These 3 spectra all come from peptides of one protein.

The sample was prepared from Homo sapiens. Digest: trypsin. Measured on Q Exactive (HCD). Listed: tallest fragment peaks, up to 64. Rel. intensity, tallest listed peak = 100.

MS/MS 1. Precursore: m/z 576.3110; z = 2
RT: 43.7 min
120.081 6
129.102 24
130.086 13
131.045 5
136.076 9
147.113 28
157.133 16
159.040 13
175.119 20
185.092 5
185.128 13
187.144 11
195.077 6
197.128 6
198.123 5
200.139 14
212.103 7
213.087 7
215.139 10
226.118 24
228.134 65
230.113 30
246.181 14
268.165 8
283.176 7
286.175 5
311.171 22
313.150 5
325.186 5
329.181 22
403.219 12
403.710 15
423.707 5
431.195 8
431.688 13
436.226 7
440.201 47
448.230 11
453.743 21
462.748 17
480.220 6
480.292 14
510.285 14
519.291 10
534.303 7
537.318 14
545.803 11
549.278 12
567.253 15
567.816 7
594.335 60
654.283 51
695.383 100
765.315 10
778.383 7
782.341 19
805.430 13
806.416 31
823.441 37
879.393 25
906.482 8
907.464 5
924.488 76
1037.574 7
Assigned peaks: 147.113 is y1 +K, 246.181 is y2 +V, 480.292 is y4 +PH, 537.318 is y5 +G, 594.335 is y6 +G, 695.383 is y7 +T, 823.441 is y8 +Q, 924.488 is y9 +T, 462.748 is y9(2+), 1037.574 is y10 +L, 519.291 is y10(2+), 228.134 is b2 +[Carbamyl]-AL, 329.181 is b3 +T, 129.102 is y1-H2O, 130.086 is y1-NH3, 805.430 is y8-H2O, 806.416 is y8-NH3, 403.219 is y8-H2O(2+), 403.710 is y8-NH3(2+), 906.482 is y9-H2O, 907.464 is y9-NH3, 453.743 is y9-H2O(2+), 510.285 is y10-H2O(2+), 311.171 is b3-H2O, 200.139 is a2, 187.144 is internal LT-CO, 197.128 is internal LT-H2O, 212.103 is internal GGP, 215.139 is internal LT, 230.113 is internal TQ, 313.150 is internal TGGP
Potential peptides:
1. [Carbamyl]-ALTQTGGPHVK (probable)

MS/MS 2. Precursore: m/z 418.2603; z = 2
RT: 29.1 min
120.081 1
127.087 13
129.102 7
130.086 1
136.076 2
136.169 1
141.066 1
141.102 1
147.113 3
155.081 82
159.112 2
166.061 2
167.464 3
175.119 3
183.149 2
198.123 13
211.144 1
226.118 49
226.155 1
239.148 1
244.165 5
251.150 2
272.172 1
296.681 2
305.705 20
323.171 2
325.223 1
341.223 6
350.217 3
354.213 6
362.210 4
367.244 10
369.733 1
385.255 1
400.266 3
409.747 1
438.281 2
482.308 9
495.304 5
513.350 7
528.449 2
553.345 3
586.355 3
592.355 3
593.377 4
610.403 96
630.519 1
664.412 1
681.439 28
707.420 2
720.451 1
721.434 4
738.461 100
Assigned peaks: 147.113 is y1 +K, 244.165 is y2 +P, 400.266 is y3 +R, 513.350 is y4 +L, 610.403 is y5 +P, 305.705 is y5(2+), 681.439 is y6 +A, 341.223 is y6(2+), 738.461 is y7 +G, 369.733 is y7(2+), 155.081 is b2 +PG, 226.118 is b3 +A, 323.171 is b4 +P, 592.355 is b6 +LR, 296.681 is b6(2+), 129.102 is y1-H2O, 130.086 is y1-NH3, 226.155 is y2-H2O, 593.377 is y5-NH3, 664.412 is y6-NH3, 721.434 is y7-NH3, 127.087 is a2, 198.123 is a3, 409.747 is precursor-NH3(2+), 183.149 is internal PL-CO, 211.144 is internal PL, 367.244 is internal PLR, 438.281 is internal APLR
Potential peptides:
1. PGAPLRPK (confident)

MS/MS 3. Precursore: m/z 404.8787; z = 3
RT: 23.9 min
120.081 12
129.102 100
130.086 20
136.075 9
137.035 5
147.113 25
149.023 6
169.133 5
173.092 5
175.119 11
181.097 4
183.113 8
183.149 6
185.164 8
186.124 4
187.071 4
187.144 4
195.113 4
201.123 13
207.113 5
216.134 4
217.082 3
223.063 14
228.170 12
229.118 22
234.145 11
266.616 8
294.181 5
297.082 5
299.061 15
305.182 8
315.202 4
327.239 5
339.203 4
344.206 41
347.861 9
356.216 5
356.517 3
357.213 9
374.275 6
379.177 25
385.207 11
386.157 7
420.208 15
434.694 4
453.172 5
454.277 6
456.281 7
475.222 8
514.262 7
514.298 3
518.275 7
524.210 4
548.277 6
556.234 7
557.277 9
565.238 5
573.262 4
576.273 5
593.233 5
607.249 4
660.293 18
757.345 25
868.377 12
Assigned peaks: 147.113 is y1 +K, 234.145 is y2 +S, 305.182 is y3 +A, 420.208 is y4 +D, 573.262 is y5 +H[Oxidation], 660.293 is y6 +S, 757.345 is y7 +P, 379.177 is y7(2+), 557.277 is y10(2+) +KVE, 228.170 is b2 +VK, 327.239 is b3 +V, 456.281 is b4 +E, 129.102 is y1-H2O, 130.086 is y1-NH3, 216.134 is y2-H2O, 556.234 is y5-NH3, 868.377 is y8-H2O, 434.694 is y8-H2O(2+), 548.277 is y10-H2O(2+), 339.203 is internal KVE-H2O, 357.213 is internal KVE, 453.172 is internal PSH[Oxidation]D, 524.210 is internal PSH[Oxidation]DA
Potential peptides:
1. VKVEPSH[Oxidation]DASK (probable)

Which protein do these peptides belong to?
Filamin-A (FLNA, P21333).